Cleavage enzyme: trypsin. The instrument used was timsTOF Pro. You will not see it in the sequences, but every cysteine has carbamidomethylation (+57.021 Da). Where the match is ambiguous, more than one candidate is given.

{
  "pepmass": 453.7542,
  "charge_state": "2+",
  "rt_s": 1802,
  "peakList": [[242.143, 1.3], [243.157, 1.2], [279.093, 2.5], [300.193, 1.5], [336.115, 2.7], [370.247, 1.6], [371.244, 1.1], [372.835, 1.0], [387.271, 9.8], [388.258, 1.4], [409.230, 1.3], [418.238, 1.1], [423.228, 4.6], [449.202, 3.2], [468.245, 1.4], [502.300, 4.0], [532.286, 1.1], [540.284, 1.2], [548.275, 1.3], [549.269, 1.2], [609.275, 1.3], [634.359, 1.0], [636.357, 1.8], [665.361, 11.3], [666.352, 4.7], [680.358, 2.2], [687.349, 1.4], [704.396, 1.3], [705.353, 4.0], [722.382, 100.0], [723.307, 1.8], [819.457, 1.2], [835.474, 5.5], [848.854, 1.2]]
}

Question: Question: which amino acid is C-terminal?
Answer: That is arginine (R).

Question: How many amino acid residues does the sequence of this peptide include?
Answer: Its length is 8 residues.

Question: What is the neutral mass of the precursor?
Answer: In daltons, 905.494, from (m/z − 1.00728) × 2.

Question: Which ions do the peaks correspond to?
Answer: y3 +LVR 387.271; y4 +D 502.300; y5 +Y 665.361; y6 +G 722.382; y7 +L 835.474; y7 2+ 418.238; y3-NH3 370.247; y6-NH3 705.353; y7-H2O 2+ 409.230; internal-LGYD 449.202

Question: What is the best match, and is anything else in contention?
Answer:
1. ALGYDLVR	99%

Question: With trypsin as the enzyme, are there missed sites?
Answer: No site was missed.

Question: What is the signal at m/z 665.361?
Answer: The m/z 665.361 peak is y5, meaning the last 5 residues (YDLVR), charge 1+.